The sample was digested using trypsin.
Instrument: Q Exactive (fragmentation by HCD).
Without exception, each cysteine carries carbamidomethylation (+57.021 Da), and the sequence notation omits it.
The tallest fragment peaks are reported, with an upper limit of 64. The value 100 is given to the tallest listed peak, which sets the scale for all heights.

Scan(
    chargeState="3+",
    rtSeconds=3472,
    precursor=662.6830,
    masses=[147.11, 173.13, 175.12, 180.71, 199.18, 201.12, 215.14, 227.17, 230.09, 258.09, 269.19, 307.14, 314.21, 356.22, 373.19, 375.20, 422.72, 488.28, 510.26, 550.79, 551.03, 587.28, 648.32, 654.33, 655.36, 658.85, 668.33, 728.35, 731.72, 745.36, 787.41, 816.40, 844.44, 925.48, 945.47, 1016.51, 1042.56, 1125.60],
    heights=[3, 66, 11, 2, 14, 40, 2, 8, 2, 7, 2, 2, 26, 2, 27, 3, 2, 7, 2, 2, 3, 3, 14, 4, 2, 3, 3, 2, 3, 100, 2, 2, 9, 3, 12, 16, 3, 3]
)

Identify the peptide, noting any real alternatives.
SILLEDGK[+114.0429]ATVPCLAER (confidence 99%)

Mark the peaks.
173.13: a2
175.12: y1
199.18: internal-IL-CO
201.12: b2
227.17: internal-IL
230.09: internal-PC-CO
258.09: internal-PC
314.21: b3
356.22: internal-LLE
373.19: y6^2
375.20: y3
422.72: y7^2
488.28: y4
648.32: y5
728.35: y6-NH3
745.36: y6
844.44: y7
945.47: y8
1016.51: y9

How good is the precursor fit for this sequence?
theoretical_mz=662.6823; error=+1.0 ppm.

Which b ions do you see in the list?
b2 and b3.

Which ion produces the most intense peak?
m/z 745.36, ion y6, the last 6 residues (PCLAER), charge 1+.

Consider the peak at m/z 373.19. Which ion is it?
m/z 373.19 represents y6^2, namely the last 6 residues (PCLAER), charge 2+.